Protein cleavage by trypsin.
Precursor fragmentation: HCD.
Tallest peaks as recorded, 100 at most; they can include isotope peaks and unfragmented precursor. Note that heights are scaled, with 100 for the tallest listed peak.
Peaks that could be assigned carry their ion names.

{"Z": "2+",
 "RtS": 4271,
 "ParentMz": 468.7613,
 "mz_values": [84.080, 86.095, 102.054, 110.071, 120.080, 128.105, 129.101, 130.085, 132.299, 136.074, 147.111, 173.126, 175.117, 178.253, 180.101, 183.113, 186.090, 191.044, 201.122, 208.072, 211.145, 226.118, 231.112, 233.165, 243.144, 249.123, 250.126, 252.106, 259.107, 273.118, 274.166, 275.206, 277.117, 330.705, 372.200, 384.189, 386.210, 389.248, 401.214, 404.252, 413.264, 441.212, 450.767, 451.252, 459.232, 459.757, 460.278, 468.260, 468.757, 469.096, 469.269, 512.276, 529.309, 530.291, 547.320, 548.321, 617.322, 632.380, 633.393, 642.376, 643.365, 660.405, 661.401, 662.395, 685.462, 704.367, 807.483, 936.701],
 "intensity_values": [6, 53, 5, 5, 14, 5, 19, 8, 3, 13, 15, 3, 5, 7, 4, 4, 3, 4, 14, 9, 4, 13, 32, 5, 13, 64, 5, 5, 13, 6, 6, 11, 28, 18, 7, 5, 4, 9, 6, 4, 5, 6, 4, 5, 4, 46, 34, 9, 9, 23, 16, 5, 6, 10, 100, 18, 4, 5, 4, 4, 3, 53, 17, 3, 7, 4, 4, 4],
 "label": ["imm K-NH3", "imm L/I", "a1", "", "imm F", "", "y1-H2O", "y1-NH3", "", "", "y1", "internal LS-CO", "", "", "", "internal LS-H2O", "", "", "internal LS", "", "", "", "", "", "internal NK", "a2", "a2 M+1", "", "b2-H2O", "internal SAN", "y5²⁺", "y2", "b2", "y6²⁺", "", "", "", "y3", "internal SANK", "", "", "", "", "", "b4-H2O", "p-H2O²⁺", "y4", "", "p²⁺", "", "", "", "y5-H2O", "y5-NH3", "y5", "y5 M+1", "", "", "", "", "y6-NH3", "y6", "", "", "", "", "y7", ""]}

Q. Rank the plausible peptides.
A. EFLSANKK 0.99